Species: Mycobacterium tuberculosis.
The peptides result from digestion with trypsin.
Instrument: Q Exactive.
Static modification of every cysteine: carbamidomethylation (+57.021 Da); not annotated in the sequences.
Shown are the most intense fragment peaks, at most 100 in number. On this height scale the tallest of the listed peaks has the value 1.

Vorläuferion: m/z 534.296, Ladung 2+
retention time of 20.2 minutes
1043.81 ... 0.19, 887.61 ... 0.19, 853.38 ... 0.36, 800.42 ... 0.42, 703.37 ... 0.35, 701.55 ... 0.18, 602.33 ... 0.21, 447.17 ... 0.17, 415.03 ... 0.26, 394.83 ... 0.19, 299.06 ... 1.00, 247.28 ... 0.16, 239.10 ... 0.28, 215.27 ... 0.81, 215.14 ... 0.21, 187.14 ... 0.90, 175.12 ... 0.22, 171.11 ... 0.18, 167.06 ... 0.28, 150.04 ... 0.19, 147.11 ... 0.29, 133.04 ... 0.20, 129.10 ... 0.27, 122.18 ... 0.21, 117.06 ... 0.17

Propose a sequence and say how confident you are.
VAPPTAAEVGR [near certain]

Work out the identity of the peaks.
m/z 171.11: b(2)
m/z 175.12: y(1)
m/z 602.33: y(6)
m/z 703.37: y(7)
m/z 800.42: y(8)

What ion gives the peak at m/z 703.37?
The ion y(7) gives the peak at m/z 703.37; it corresponds to the last 7 residues (TAAEVGR), charge 1+.

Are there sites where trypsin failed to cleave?
No.

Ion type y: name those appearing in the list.
y1, y6, y7 and y8.

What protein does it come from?
NAD(P) transhydrogenase subunit alpha part 1 (pntAa, A0A045IRA9), residues 77 to 87.